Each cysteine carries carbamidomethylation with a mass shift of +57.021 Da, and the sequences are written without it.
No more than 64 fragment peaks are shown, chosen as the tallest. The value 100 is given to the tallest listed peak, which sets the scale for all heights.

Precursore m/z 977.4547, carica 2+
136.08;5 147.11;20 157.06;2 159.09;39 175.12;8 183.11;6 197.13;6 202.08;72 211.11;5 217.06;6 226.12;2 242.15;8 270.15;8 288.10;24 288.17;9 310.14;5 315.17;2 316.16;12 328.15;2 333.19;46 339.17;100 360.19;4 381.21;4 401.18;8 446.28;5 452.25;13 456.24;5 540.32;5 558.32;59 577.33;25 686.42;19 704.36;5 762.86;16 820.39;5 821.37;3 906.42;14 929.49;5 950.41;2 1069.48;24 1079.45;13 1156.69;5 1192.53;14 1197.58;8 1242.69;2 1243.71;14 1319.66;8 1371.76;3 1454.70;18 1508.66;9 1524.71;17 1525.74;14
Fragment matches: y1+ +K 147.11, y2+ +W 333.19, y3+ +I 446.28, y5+ +EE 704.36, y7+ +SD 906.42, y8+ +Y 1069.48, y9+ +K 1197.58, y12+ +PTE 1524.71, y12++ 762.86, y13++ +D 820.39, b2+ +SN 202.08, b3+ +I 315.17, b13+ 1508.66, y2-NH3+ 316.16, internal-PTE-H2O 310.14, internal-PTE 328.15, internal-PTEK 456.24, immonium Y 136.08, immonium W 159.09
Likeliest peptide: SNIDPTEKYSDEEIWK (99%)
Mods: none; Molecular formula: C86H128N20O32; Precursor mass error: -2.8 ppm; Intensity explained: 42%; Cleavages seen: 10 of 15; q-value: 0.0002

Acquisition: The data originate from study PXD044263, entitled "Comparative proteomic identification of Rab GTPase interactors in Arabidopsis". Organism: Arabidopsis thaliana. For digestion, trypsin was used. Instrument for these spectra: Q Exactive.